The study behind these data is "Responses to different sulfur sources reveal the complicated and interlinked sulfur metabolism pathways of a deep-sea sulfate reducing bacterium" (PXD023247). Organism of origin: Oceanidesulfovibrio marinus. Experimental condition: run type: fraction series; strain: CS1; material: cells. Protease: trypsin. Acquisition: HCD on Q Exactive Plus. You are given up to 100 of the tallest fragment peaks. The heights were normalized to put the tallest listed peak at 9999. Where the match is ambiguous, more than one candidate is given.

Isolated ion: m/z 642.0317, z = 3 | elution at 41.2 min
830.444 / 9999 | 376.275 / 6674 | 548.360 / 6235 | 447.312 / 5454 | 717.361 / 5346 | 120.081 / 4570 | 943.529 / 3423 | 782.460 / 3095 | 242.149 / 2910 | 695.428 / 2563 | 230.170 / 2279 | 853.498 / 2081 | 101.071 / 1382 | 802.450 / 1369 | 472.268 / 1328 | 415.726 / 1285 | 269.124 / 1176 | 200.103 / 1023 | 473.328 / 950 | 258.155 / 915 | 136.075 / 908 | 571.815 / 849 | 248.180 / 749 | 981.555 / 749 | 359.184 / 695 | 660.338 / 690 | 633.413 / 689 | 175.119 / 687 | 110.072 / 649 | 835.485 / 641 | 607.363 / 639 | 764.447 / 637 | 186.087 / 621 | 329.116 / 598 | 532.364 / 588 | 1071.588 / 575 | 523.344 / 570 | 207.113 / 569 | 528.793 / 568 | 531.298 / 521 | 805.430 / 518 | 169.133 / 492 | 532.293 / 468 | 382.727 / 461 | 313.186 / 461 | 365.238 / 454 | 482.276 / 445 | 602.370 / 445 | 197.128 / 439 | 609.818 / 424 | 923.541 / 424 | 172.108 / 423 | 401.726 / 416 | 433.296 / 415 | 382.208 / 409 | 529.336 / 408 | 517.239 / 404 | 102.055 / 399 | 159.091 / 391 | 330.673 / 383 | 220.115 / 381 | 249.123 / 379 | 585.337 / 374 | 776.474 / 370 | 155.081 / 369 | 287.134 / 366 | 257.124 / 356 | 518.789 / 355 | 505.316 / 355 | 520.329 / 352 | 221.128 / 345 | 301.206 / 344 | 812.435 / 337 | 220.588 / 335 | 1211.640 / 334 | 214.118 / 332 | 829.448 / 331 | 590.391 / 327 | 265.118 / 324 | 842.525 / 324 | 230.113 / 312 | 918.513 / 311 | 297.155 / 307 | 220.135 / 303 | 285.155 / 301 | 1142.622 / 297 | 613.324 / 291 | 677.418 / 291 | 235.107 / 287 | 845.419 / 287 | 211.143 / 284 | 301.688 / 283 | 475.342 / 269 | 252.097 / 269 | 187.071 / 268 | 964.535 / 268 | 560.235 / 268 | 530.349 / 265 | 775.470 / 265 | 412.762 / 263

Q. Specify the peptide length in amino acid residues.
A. It contains 14 residues.

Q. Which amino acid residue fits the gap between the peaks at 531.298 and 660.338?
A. The spacing comes out at 129.040. That corresponds to glutamate (E), residue mass 129.043.

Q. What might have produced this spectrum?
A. (tmt)-ATEEGIIQASFTAK(tmt) [very strong]

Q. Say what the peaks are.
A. 101.07 [Imm-Q]; 102.06 [Imm-E]; 120.08 [Imm-F]; 172.11 [internal QA-CO]; 187.07 [internal EG]; 200.10 [internal QA]; 207.11 [internal SF-CO]; 221.13 [internal FT-CO]; 230.17 [whole tag]; 235.11 [internal SF]; 242.15 [internal IQ]; 249.12 [internal FT]; 269.12 [internal QAS-H2O]; 287.13 [internal QAS]; 301.21 [b1]; 313.19 [internal IQA]; 376.28 [y1]; 382.73 [y5-H2O^2]; 447.31 [y2]; 482.28 [y7-H2O^2]; 530.35 [y3-H2O]; 531.30 [b3]; 548.36 [y3]; 660.34 [b4]; 677.42 [y4-H2O]; 695.43 [y4]; 717.36 [b5]; 764.45 [y5-H2O]; 782.46 [y5]; 802.45 [a6]; 812.44 [y13^2]; 830.44 [b6]; 835.49 [y6-H2O]; 853.50 [y6]; 943.53 [b7]; 964.54 [y7-NH3]; 981.56 [y7]; 1071.59 [b8]; 1142.62 [b9]; 1211.64 [b10-H2O]